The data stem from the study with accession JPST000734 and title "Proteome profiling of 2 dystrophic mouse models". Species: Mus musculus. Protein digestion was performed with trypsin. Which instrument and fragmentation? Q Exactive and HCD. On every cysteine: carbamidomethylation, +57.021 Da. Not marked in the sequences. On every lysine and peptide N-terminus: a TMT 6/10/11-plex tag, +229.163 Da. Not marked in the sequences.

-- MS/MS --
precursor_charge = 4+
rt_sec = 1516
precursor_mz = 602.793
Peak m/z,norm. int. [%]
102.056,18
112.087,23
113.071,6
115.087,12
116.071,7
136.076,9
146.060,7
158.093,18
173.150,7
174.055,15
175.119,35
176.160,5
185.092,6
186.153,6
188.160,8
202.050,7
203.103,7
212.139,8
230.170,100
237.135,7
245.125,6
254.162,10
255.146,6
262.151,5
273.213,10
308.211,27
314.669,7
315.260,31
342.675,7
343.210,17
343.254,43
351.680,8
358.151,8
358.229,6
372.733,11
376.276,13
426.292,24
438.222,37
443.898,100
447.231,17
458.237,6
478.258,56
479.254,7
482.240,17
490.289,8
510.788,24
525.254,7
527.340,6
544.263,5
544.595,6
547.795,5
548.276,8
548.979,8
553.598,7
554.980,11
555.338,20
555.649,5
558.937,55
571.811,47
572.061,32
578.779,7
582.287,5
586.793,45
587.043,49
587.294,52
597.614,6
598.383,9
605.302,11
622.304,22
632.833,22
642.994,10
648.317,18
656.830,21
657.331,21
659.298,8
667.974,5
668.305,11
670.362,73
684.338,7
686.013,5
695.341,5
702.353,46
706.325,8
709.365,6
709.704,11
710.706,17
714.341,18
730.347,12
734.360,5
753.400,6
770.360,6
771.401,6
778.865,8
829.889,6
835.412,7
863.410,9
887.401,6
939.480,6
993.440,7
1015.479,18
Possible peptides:
1) LM[+15.9949]EDTEDW[+31.9898]RPRPGTGQSR - 0.85
Mods: oxidation on M2 and dioxidation on W8
Molecular formula: C96[13C]4H159N30[15N]O36S
Theoretical neutral mass: 2407.1389 Da
Explained intensity: 60%
Bond coverage: 13 of 17
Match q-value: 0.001
From protein: PDZ and LIM domain protein 7 (Pdlim7, Q3TJD7)
Organism: Mus musculus
Neutral mass: 2407.143 Da
Order not fixed by the main ion series: E3-D4, W8-R9, P10-R11, G15-Q16
Fragment assignments: y1 +R = 175.12, y2 +S = 262.15, y4 +GQ = 447.23, y5 +T = 548.28, y6 +G = 605.30, y7 +P = 702.35, y7++ = 351.68, y9++ +PR = 478.26, y11+++ +W[+31.9898]R = 443.90, y12+++ +D = 482.24, y13+++ +E = 525.25, y14+++ +T = 558.94, b1 +L = 343.25, b2 +M[+15.9949] = 490.29, b4 +ED = 734.36, b5 +T = 835.41, y1-NH3 = 158.09, y2-NH3 = 245.13, y6-H2O = 587.29, y7-H2O = 684.34, y7-H2O++ = 342.68, y10-NH3++ = 547.80, y11-NH3++ = 656.83, y12-NH3++ = 714.34, y13-NH3++ = 778.87, b2-CH4SO = 426.29, b3-CH4SO = 555.34, b4-CH4SO = 670.36, b7-CH4SO = 1015.48, a1 = 315.26, precursor-CH4SO++++ = 586.79, E immonium = 102.06, R-NH3 immonium = 112.09, intact tag = 230.17, precursor-CH4SO++++ M+1 = 587.04, y11-NH3++ M+1 = 657.33